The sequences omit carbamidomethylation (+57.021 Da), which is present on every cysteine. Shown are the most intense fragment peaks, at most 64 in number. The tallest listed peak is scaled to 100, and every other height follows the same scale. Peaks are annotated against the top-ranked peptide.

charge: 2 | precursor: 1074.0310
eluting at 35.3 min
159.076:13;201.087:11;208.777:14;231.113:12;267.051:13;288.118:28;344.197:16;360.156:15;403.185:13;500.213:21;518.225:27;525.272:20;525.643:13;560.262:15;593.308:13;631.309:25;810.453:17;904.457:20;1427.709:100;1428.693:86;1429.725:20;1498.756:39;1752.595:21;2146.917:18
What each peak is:
- y(5), 525.272
- y(13), 1427.709
- y(14), 1498.756
- b(2), 159.076
- b(3), 288.118
- b(5)-H2O, 518.225
- b(6)-H2O, 631.309
- int(AE), 201.087
ID: SAEFTLAPDEYITALSAYGK [90%]
Elemental formula: C98H147N21O33 | Error: +0.2 ppm | Share of listed intensity explained: 45% | Cleavages seen: 5 of 19 | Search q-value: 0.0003 | Residues whose order the peaks leave open: S1-A2, F4-L6, P8-L15, S16-K20

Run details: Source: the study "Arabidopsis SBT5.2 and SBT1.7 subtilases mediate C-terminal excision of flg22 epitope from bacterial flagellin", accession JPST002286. Digestion: trypsin. Instrument used: Q Exactive. Fragmentation used: HCD.